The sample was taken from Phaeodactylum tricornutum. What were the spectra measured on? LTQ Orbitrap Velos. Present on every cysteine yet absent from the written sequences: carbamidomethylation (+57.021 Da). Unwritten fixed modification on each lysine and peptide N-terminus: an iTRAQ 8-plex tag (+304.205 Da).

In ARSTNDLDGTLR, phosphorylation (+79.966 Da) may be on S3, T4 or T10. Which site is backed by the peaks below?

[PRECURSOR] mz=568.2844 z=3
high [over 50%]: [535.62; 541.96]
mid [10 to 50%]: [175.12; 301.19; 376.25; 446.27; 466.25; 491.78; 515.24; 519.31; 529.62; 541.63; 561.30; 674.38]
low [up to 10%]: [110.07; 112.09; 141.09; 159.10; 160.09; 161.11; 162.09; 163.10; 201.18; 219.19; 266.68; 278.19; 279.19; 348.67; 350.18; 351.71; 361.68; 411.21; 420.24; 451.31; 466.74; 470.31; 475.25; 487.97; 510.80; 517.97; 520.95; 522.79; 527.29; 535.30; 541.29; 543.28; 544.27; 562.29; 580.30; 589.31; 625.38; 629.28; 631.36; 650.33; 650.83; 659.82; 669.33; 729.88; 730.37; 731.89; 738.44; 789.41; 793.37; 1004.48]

Site: S3. Peptide: ARS(+79.97)TNDLDGTLR. A fit to b3++ at 350.18 and y9 at 1004.48 is obtained with S3 and not with T4. The assignment to S3 agrees with y4 at 446.27, y5 at 561.30 and y6 at 674.38, while the assignment to T10 does not.

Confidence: 95%
Peak labels: imm. R-NH3 112.09, y1 175.12, b2++ 266.68, b3-H3PO4++ 301.19, b3++ 350.18, b4-H3PO4++ 351.71, b1 376.25, y4 446.27, b6-H3PO4++ 466.25, b6-H3PO4++ isotope 466.74, b6++ 515.24, b7-H3PO4++ 522.79, prec-H3PO4+++ 535.62, y5-H2O 543.28, y5-NH3 544.27, y5 561.30, prec-H2O+++ 562.29, b8-H3PO4++ 580.30, b8++ 629.28, y6 674.38, y7 789.41, y9 1004.48